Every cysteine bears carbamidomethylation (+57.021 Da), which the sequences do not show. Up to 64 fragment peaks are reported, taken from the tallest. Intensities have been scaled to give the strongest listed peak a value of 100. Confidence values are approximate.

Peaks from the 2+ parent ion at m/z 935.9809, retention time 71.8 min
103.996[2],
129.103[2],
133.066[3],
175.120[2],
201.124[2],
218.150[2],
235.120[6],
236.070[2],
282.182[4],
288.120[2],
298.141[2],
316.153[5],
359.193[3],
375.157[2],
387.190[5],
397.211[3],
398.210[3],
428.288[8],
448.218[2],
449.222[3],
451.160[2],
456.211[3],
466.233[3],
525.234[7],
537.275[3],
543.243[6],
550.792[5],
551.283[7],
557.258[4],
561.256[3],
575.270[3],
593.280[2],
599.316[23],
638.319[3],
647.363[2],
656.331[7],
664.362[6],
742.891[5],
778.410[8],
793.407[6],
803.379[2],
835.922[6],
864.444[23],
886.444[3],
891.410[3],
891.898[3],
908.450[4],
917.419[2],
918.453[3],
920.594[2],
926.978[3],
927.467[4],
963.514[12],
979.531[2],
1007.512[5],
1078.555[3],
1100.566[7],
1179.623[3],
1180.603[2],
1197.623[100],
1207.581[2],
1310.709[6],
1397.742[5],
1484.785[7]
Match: VTDASSLPHVAELSSTTR
Certainty: confident, 99%
Molecular formula: C78H131N23O30
Calculated mass: 1869.9432 Da
Annotated peaks:
175.120 y(1) +R
551.283 y(5)
664.362 y(6) +L
793.407 y(7) +E
864.444 y(8) +A
963.514 y(9) +V
1100.566 y(10) +H
550.792 y(10) 2+
1197.623 y(11) +P
599.316 y(11) 2+
1310.709 y(12) +L
1397.742 y(13) +S
1484.785 y(14) +S
742.891 y(14) 2+
778.410 y(15) 2+ +A
835.922 y(16) 2+ +D
886.444 y(17) 2+ +T
201.124 b(2) +VT
316.153 b(3) +D
387.190 b(4) +A
561.256 b(6) +SS
908.450 b(9) +LPH
1007.512 b(10) +V
1078.555 b(11) +A
1179.623 y(11)-H2O
1180.603 y(11)-NH3
298.141 b(3)-H2O
456.211 b(5)-H2O
543.243 b(6)-H2O
656.331 b(7)-H2O
359.193 a(4)
926.978 parent-H2O 2+
927.467 parent-NH3 2+
235.120 internal PH
288.120 internal TDA

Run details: Protein digestion was performed with trypsin. For these spectra the fragmentation method was HCD.